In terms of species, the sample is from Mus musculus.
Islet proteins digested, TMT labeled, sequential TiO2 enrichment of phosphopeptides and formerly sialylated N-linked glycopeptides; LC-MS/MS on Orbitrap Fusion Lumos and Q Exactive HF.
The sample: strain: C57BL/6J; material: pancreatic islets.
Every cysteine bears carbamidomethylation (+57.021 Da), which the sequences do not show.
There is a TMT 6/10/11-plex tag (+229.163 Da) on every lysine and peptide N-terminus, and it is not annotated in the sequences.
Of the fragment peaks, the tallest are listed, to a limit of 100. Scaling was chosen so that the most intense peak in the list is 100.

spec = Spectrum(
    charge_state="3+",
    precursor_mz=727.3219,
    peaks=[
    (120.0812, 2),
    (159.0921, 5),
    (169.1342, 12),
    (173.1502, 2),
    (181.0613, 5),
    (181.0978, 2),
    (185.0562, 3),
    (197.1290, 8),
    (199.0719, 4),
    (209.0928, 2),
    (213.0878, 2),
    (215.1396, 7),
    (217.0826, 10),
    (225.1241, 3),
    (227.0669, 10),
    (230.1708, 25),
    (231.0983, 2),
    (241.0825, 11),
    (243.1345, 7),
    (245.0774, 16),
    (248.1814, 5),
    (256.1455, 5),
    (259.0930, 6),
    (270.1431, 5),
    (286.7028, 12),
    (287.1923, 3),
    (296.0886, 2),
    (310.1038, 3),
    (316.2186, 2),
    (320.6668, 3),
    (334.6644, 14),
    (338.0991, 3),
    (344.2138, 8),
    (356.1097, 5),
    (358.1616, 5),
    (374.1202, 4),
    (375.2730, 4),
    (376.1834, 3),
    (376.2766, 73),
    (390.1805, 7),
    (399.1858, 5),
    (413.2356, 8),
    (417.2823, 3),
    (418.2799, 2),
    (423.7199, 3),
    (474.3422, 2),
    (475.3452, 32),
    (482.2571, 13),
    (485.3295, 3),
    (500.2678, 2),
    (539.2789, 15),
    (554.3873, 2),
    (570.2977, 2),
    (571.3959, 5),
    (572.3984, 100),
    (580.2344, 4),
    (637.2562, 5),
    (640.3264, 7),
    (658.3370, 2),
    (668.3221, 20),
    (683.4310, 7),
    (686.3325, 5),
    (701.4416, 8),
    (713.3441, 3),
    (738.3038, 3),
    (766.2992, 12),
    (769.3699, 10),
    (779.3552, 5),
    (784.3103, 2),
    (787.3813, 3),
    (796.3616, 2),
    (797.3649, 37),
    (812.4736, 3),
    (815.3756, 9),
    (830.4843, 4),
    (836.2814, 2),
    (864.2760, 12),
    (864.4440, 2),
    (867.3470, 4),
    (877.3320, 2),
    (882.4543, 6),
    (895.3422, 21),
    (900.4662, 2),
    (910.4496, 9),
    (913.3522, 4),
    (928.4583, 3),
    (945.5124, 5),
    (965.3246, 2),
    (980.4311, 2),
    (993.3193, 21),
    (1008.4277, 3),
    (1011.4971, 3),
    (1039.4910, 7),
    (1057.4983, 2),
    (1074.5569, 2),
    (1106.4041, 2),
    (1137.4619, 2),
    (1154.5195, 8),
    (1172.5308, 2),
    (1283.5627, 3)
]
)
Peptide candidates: {"GGS(+79.97)S(+79.97)GEELEDEEPVK": "99%"}
PTMs: phosphorylation on S3 and phosphorylation on S4; Mass error: +2.9 ppm; Protein: Hepatoma-derived growth factor-related protein 2 (Hdgfl2, Q3UMU9); Residues: 364-378; Observed mass: 2178.944 Da; Order not shown by the fragments: S3-E6
Assigned peaks: 169.1342: internal PV-CO, 197.1290: internal PV, 215.1396: internal EL-CO, 217.0826: internal ED-CO, 225.1241: internal EL-H2O, 227.0669: internal ED-H2O, 230.1708: tag ion, 231.0983: internal EE-CO, 241.0825: internal EE-H2O, 243.1345: internal EL, 245.0774: internal ED, 259.0930: internal EE, 286.7028: y3++, 287.1923: b1+, 316.2186: a2+, 344.2138: b2+, 356.1097: internal EDE-H2O, 358.1616: internal LED, 374.1202: internal EDE, 376.2766: y1+, 413.2356: b3-H3PO4+, 475.3452: y2+, 554.3873: y3-H2O+, 572.3984: y3+, 580.2344: b4-H3PO4+, 637.2562: b5-H3PO4+, 683.4310: y4-H2O+, 701.4416: y4+, 766.2992: b6-H3PO4+, 812.4736: y5-H2O+, 830.4843: y5+, 836.2814: a6+, 864.2760: b6+, 895.3422: b7-H3PO4+, 945.5124: y6+, 965.3246: a7+, 993.3193: b7+, 1008.4277: b8-H3PO4+, 1074.5569: y7+, 1106.4041: b8+, 1137.4619: b9-H3PO4+